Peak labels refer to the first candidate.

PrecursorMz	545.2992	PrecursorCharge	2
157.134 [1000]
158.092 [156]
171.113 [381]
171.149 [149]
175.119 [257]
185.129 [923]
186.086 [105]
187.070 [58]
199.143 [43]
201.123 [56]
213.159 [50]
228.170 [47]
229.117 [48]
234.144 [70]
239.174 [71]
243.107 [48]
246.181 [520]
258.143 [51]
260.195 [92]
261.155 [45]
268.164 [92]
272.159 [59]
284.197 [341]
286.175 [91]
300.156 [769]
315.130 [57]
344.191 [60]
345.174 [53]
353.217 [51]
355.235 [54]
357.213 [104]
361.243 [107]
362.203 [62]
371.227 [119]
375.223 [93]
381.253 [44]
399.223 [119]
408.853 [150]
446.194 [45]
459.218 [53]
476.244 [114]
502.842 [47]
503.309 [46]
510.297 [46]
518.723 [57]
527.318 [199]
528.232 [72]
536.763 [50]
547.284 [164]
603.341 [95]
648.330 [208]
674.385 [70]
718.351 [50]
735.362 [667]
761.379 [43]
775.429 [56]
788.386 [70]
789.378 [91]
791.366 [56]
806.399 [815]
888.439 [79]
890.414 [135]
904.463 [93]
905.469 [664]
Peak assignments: 157.134: a2, 171.113: internal VA, 185.129: b2, 213.159: internal IV, 234.144: y2, 243.107: internal NQ, 258.143: internal VAS, 284.197: b3, 344.191: y3-H2O, 345.174: y3-NH3, 355.235: b4, 362.203: y3, 371.227: internal IVAS, 459.218: y4-NH3, 476.244: y4, 547.284: y5, 648.330: y6, 735.362: y7, 788.386: y8-H2O, 789.378: y8-NH3, 806.399: y8, 888.439: y9-NH3, 905.469: y9
Sequence: AIVASTANQSK (very high, 99%)
Mods: none
Calculated mass: 1088.5826 Da
Precursor error: +1.2 ppm
Cleavages seen: 8 of 10
Neutral mass: 1088.584 Da
Order not shown by the fragments: A1-I2, S10-K11
Further peaks fit a co-eluting peptide: NAETAASAQVK (2+), giving 186.086: b2, 246.181: y2, 315.130: b3, 603.341: y6, 674.385: y7, 775.429: y8

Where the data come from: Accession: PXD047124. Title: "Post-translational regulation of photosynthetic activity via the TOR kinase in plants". Sampled organism(s): Nicotiana benthamiana. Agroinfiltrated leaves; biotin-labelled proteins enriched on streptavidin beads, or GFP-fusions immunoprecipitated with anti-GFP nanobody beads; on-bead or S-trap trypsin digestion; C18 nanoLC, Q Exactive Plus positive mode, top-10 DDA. Digestion was done with trypsin. Ion dissociation was performed by HCD.